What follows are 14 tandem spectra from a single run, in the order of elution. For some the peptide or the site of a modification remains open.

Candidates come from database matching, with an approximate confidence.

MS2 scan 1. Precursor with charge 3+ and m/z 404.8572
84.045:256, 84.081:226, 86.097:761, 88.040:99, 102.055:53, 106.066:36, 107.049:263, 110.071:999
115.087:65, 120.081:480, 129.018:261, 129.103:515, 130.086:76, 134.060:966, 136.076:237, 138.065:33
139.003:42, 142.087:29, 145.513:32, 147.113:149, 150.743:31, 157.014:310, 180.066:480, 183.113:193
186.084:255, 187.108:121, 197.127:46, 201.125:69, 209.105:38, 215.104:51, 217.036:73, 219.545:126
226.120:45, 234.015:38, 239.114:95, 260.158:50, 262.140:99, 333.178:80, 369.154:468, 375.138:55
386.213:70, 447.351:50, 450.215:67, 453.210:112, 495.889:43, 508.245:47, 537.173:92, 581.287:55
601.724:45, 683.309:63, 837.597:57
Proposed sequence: not identified

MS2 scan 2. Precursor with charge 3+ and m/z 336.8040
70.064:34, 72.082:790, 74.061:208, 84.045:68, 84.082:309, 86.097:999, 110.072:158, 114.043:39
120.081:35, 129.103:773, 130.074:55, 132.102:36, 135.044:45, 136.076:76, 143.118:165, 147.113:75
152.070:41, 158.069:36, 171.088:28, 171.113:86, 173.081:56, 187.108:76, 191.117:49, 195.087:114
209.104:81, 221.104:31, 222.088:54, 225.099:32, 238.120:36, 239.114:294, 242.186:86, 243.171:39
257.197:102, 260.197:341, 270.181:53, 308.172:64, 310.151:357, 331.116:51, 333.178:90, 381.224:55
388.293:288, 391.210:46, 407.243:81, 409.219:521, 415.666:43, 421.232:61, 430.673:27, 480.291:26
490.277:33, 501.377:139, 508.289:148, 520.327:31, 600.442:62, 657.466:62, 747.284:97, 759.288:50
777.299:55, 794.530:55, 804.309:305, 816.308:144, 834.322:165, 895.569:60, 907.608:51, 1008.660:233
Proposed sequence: none found
Seems to contain ions of: THAVVIKKL, 3+, precursor 336.89. Ions: 132.10 -> y1; 239.11 -> b2; 260.20 -> y2; 310.15 -> b3; 388.29 -> y3; 409.22 -> b4; 501.38 -> y4; 508.29 -> b5; 600.44 -> y5; 907.61 -> y8

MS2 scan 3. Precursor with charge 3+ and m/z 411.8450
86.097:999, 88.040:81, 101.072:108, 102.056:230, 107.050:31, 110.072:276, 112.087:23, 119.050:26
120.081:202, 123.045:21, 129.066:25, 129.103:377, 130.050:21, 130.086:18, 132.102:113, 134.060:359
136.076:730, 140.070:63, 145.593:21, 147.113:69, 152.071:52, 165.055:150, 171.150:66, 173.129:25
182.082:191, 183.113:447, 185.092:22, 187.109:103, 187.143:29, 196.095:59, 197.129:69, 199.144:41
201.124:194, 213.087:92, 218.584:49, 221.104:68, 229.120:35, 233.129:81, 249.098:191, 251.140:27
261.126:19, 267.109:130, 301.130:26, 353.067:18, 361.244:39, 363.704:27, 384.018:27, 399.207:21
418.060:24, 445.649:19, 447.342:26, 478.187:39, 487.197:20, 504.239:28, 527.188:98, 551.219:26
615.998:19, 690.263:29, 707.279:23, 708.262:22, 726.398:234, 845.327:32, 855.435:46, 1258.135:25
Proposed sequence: EHYDYHQEI
Estimated confidence: 0.85
Competing matches: none found
Mods: none
Theoretical neutral mass: 1232.5098 Da
Bonds covered: 5 of 8
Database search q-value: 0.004
Taxon: Homo sapiens
Assigned peaks: 86.10 -> immonium L/I; 88.04 -> immonium D; 101.07 -> immonium Q; 102.06 -> a1; 110.07 -> immonium H; 132.10 -> y1; 134.06 -> b2++; 136.08 -> immonium Y; 249.10 -> b2-H2O; 267.11 -> b2; 301.13 -> internal HY; 478.19 -> b7-H2O++; 487.20 -> b7++; 527.19 -> b4-H2O; 690.26 -> b5-H2O; 708.26 -> b5; 845.33 -> b6

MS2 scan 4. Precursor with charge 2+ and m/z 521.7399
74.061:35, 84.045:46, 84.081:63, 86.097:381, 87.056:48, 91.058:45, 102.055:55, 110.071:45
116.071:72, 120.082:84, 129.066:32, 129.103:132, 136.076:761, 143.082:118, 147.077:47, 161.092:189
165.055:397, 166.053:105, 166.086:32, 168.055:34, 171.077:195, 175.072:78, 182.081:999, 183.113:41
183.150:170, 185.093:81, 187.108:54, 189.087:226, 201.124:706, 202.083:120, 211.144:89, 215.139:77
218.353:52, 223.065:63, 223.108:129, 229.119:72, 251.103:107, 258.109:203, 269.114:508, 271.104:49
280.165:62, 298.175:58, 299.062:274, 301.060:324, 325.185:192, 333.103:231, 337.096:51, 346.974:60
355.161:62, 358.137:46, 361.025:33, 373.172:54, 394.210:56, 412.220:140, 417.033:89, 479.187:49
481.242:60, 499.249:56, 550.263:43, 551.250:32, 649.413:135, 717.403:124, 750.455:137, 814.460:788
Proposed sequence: STSPINSSSY
Estimated confidence: 0.90
Competing matches: none found
Mods: none
Theoretical neutral mass: 1041.4615 Da
Bonds covered: 4 of 9
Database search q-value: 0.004
Taxon: Homo sapiens
Assigned peaks: 74.06 -> immonium T; 86.10 -> immonium L/I; 87.06 -> immonium N; 136.08 -> immonium Y; 161.09 -> a2; 171.08 -> b2-H2O; 182.08 -> y1; 189.09 -> b2; 251.10 -> y2-H2O; 258.11 -> b3-H2O; 269.11 -> y2; 280.17 -> internal SPI-H2O; 298.18 -> internal SPI; 325.19 -> internal PIN; 355.16 -> b4-H2O; 373.17 -> b4; 412.22 -> internal SPIN; 499.25 -> internal PINSS

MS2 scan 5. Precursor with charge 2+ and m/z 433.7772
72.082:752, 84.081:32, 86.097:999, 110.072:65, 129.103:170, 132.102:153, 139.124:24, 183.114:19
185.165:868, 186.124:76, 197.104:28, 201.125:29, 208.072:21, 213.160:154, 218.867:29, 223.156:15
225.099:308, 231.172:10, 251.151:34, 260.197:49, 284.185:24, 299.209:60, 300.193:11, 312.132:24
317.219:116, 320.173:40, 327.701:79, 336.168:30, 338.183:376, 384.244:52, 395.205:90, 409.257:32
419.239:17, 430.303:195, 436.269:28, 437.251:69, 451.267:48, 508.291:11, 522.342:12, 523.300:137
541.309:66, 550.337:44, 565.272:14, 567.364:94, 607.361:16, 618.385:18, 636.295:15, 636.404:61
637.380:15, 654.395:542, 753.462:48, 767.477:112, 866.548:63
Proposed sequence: VISHIGKL
Estimated confidence: 0.98
Competing matches: none found
Mods: none
Theoretical neutral mass: 865.5385 Da
Bonds covered: 7 of 7
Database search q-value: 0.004
Taxon: Homo sapiens
Assigned peaks: 72.08 -> immonium V; 84.08 -> immonium K-NH3; 86.10 -> immonium L/I; 110.07 -> immonium H; 132.10 -> y1; 183.11 -> internal IS-H2O; 185.17 -> a2; 186.12 -> internal GK; 197.10 -> internal SH-CO; 201.13 -> internal IS; 213.16 -> b2; 223.16 -> internal HI-CO; 225.10 -> internal SH; 251.15 -> internal HI; 260.20 -> y2; 284.19 -> y5++; 299.21 -> y3-H2O; 300.19 -> b3; 317.22 -> y3; 320.17 -> internal ISH-H2O; 327.70 -> y6++; 338.18 -> internal ISH; 384.24 -> y7++; 395.21 -> internal SHIG; 409.26 -> a4; 419.24 -> b4-H2O; 430.30 -> y4; 436.27 -> internal HIGK; 437.25 -> b4; 451.27 -> internal ISHI; 522.34 -> a5; 550.34 -> b5; 567.36 -> y5; 607.36 -> b6; 654.40 -> y6; 767.48 -> y7; 866.55 -> parent

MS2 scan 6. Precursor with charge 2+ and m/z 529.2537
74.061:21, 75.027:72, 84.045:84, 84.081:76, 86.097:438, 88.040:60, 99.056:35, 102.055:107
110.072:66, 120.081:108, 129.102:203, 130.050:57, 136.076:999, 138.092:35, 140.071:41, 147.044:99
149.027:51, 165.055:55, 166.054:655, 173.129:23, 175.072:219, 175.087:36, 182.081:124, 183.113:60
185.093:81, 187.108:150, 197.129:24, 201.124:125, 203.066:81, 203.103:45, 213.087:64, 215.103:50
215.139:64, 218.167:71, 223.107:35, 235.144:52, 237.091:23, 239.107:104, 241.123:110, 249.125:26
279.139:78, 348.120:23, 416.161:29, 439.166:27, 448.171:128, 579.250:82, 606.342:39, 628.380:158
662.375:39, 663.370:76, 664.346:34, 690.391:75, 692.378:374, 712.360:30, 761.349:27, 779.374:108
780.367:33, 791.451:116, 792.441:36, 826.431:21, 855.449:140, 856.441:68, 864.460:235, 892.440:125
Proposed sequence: DSYGRISIM[Oxidation]
Estimated confidence: 0.80
Competing matches: none found
Assigned peaks: 86.10 -> immonium L/I; 88.04 -> a1; 102.06 -> y1-CH4SO; 136.08 -> immonium Y; 166.05 -> y1; 173.13 -> internal IS-CO; 175.07 -> a2; 183.11 -> internal IS-H2O; 201.12 -> internal IS; 203.07 -> b2; 215.14 -> y2-CH4SO; 279.14 -> y2; 348.12 -> b3-H2O; 579.25 -> b5; 628.38 -> y6-CH4SO; 692.38 -> y6; 761.35 -> b7-H2O; 779.37 -> b7; 855.45 -> y7; 864.46 -> a8; 892.44 -> b8

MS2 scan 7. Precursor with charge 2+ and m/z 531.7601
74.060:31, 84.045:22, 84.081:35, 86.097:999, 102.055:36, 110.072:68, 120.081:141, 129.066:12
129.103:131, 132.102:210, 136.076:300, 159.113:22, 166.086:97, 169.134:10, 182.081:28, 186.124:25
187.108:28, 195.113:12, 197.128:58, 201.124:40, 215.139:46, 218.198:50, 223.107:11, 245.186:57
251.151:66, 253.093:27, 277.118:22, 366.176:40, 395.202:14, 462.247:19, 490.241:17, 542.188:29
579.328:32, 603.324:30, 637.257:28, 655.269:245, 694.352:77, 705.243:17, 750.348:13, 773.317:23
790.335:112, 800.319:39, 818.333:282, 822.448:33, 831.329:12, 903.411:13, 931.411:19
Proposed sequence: LHDSSDYLL
Estimated confidence: 0.85
Competing matches: none found
Mods: none
Theoretical neutral mass: 1061.5029 Da
Bonds covered: 5 of 8
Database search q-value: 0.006
Assigned peaks: 86.10 -> immonium L/I; 110.07 -> immonium H; 132.10 -> y1; 136.08 -> immonium Y; 245.19 -> y2; 251.15 -> b2; 253.09 -> internal HD; 366.18 -> b3; 637.26 -> b6-H2O; 655.27 -> b6; 790.34 -> a7; 800.32 -> b7-H2O; 818.33 -> b7; 931.41 -> b8

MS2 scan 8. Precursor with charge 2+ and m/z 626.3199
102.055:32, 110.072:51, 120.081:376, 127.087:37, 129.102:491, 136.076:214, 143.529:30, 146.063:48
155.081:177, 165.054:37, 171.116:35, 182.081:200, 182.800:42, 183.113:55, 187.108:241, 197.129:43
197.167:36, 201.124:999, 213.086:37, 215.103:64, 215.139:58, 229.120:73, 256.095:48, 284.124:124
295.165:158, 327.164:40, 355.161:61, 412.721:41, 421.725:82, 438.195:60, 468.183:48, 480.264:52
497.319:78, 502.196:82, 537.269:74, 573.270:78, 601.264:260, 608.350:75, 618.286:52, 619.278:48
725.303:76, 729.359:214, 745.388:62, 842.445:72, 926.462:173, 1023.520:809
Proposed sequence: no peptide assigned

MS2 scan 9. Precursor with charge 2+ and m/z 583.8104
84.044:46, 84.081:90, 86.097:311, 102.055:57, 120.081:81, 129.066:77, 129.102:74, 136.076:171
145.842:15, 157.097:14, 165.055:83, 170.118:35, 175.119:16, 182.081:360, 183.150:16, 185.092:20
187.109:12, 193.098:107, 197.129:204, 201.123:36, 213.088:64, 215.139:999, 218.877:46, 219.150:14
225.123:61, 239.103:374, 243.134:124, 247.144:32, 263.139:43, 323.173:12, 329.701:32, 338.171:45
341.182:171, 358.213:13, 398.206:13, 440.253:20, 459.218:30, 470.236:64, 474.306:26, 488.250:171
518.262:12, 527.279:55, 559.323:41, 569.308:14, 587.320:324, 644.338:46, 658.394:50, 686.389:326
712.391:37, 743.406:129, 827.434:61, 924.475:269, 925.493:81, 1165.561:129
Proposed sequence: EIPDKFVVGY
Estimated confidence: 0.95
Competing matches: none found
Mods: none
Theoretical neutral mass: 1165.6019 Da
Bonds covered: 5 of 9
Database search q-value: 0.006
Taxon: Homo sapiens
Assigned peaks: 84.04 -> immonium E-H2O; 84.08 -> immonium K-NH3; 86.10 -> immonium L/I; 102.06 -> a1; 120.08 -> immonium F; 129.10 -> internal VG-CO; 136.08 -> immonium Y; 157.10 -> internal VG; 182.08 -> y1; 185.09 -> internal PD-CO; 213.09 -> internal PD; 215.14 -> a2; 219.15 -> internal FV-CO; 225.12 -> b2-H2O; 239.10 -> y2; 243.13 -> b2; 247.14 -> internal FV; 338.17 -> y3; 341.18 -> internal PDK; 474.31 -> internal KFVV; 488.25 -> internal PDKF; 587.32 -> internal PDKFV; 686.39 -> internal PDKFVV; 827.43 -> y7; 924.48 -> y8

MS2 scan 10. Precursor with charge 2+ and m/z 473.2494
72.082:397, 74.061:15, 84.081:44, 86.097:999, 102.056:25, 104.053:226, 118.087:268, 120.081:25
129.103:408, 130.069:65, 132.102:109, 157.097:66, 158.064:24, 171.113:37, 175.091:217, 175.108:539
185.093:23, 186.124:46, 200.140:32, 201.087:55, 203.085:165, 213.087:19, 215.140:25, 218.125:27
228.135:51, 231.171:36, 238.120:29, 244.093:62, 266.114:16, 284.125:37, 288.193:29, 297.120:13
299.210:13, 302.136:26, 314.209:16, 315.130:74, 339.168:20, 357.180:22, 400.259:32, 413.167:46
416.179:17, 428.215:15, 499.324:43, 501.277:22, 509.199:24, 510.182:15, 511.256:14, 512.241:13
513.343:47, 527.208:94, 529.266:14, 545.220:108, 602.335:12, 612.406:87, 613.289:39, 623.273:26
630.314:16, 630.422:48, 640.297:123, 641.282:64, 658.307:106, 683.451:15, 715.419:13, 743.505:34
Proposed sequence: ETAENILGV
Estimated confidence: 0.95
Competing matches: none found
Mods: none
Theoretical neutral mass: 944.4815 Da
Bonds covered: 5 of 8
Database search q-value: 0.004
Taxon: Homo sapiens
Assigned peaks: 72.08 -> immonium V; 74.06 -> immonium T; 86.10 -> immonium L/I; 102.06 -> a1; 118.09 -> y1; 157.10 -> y2-H2O; 171.11 -> internal LG; 175.11 -> y2; 200.14 -> internal NI-CO; 201.09 -> internal AE; 213.09 -> b2-H2O; 228.14 -> internal NI; 244.09 -> internal EN; 284.13 -> b3-H2O; 288.19 -> y3; 297.12 -> internal AEN-H2O; 302.14 -> b3; 315.13 -> internal AEN; 339.17 -> internal ENI-H2O; 357.18 -> internal ENI; 413.17 -> b4-H2O; 416.18 -> internal TAEN; 428.22 -> internal AENI; 527.21 -> b5-H2O; 545.22 -> b5; 630.31 -> a6; 640.30 -> b6-H2O; 641.28 -> b6-NH3; 658.31 -> b6

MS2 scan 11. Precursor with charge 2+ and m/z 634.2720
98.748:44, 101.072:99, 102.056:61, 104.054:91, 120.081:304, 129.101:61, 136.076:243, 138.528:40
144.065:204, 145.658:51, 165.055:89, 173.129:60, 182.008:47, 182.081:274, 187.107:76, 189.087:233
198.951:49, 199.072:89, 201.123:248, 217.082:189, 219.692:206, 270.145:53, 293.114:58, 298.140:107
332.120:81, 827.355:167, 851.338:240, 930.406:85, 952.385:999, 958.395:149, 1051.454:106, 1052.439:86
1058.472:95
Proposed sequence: no peptide assigned

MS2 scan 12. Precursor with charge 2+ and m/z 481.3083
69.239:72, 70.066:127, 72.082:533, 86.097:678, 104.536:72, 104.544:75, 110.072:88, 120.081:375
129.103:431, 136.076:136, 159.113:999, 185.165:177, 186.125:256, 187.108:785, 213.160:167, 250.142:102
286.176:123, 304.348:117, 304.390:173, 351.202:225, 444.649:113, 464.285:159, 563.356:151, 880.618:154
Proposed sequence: SVVLVIGKF
Estimated confidence: 0.95
Competing matches: none found
Mods: none
Theoretical neutral mass: 960.6008 Da
Bonds covered: 5 of 8
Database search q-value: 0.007
Taxon: Homo sapiens
Assigned peaks: 72.08 -> immonium V; 86.10 -> immonium L/I; 120.08 -> immonium F; 159.11 -> a2; 185.17 -> internal VL-CO; 186.13 -> internal GK; 187.11 -> b2; 213.16 -> internal VL; 286.18 -> b3; 351.20 -> y3; 464.29 -> y4; 563.36 -> y5

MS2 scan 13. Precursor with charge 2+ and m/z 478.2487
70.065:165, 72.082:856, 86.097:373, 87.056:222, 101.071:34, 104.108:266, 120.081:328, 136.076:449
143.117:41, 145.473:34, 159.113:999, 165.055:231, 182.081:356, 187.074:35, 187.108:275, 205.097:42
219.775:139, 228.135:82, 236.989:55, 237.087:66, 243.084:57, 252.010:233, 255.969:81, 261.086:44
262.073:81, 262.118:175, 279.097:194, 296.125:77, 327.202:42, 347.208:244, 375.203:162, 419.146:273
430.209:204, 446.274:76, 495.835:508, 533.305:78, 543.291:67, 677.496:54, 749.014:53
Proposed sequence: none found

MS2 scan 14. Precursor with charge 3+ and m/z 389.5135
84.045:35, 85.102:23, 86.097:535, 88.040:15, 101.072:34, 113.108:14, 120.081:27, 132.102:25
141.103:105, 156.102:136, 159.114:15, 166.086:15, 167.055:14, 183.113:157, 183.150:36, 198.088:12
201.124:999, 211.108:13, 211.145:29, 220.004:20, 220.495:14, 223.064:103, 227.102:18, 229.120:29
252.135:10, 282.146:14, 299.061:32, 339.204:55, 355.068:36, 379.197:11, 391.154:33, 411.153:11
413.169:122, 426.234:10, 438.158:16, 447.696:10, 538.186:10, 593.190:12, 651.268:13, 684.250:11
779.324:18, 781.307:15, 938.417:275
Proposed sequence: not identified

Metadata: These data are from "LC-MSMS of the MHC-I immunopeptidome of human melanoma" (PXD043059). This sample is of Homo sapiens origin. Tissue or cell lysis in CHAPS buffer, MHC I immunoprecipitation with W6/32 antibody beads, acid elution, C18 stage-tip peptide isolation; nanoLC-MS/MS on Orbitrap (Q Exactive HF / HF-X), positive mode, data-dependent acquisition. Recorded for this sample: extract: MHC class I immunoprecipitated peptides. No protease was added before measurement.